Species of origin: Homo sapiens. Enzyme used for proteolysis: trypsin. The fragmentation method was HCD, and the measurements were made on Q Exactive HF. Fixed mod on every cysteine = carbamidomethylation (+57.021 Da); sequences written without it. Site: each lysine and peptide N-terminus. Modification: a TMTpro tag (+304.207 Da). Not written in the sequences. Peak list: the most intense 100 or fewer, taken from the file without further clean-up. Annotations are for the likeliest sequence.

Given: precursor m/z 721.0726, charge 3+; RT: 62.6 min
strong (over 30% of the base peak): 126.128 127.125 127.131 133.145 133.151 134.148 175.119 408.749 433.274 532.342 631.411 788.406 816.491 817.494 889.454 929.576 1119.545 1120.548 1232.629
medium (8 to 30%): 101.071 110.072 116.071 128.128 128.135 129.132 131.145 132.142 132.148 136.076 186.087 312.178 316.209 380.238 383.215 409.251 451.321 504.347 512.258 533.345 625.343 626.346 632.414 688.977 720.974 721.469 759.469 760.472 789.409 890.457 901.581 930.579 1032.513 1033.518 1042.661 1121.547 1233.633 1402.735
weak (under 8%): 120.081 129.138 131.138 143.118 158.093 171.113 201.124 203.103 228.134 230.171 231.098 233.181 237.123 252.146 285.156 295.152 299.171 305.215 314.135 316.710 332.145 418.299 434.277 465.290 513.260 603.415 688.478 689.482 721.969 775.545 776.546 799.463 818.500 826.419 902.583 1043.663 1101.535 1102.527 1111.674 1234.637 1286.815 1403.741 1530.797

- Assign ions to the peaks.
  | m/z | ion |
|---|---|
| 101.071 | imm Q |
| 110.072 | imm H |
| 126.128 | reporter ion |
| 127.125 | reporter ion |
| 127.131 | reporter ion |
| 128.128 | reporter ion |
| 128.135 | reporter ion |
| 129.132 | reporter ion |
| 129.138 | reporter ion |
| 131.138 | reporter ion |
| 131.145 | reporter ion |
| 132.142 | reporter ion |
| 132.148 | reporter ion |
| 133.145 | reporter ion |
| 133.151 | reporter ion |
| 134.148 | reporter ion |
| 136.076 | imm Y |
| 143.118 | int. GL-CO |
| 158.093 | y1-NH3 |
| 171.113 | int. GL |
| 175.119 | y1 |
| 186.087 | int. QG |
| 201.124 | int. LS |
| 203.103 | int. SE[+14.0157]-CO |
| 228.134 | int. VQ |
| 231.098 | int. SE[+14.0157] |
| 285.156 | int. VQG |
| 295.152 | y2-NH3 |
| 299.171 | int. QGL |
| 305.215 | whole tag |
| 312.178 | y2 |
| 314.135 | int. SE[+14.0157]T-H2O |
| 332.145 | int. SE[+14.0157]T |
| 383.215 | y3 |
| 433.274 | b1 |
| 434.277 | b1 M+1 |
| 504.347 | a2 |
| 512.258 | y4 |
| 513.260 | y4 M+1 |
| 532.342 | b2 |
| 533.345 | b2 M+1 |
| 603.415 | a3 |
| 625.343 | y5 |
| 626.346 | y5 M+1 |
| 631.411 | b3 |
| 632.414 | b3 M+1 |
| 759.469 | b4 |
| 760.472 | b4 M+1 |
| 788.406 | y6 |
| 789.409 | y6 M+1 |
| 799.463 | b5-NH3 |
| 816.491 | b5 |
| 817.494 | b5 M+1 |
| 818.500 | b5 M+2 |
| 889.454 | y7 |
| 890.457 | y7 M+1 |
| 901.581 | a6 |
| 902.583 | a6 M+1 |
| 929.576 | b6 |
| 930.579 | b6 M+1 |
| 1032.513 | y8 |
| 1033.518 | y8 M+1 |
| 1042.661 | b7 |
| 1043.663 | b7 M+1 |
| 1101.535 | y9-H2O |
| 1111.674 | b8-H2O |
| 1119.545 | y9 |
| 1120.548 | y9 M+1 |
| 1121.547 | y9 M+2 |
| 1232.629 | y10 |
| 1233.633 | y10 M+1 |
| 1234.637 | y10 M+2 |
| 1402.735 | y12 |
| 1403.741 | y12 M+1 |
| 1530.797 | y13 |

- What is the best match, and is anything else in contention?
  QVVQGLLSE[+14.0157]TYLEAHR
How sure: 0.90

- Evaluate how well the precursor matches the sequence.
  A theoretical m/z of 721.0694 puts the error at +4.4 ppm.

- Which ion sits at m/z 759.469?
  At m/z 759.469: b4, corresponding to the first 4 residues (QVVQ), charge 1+.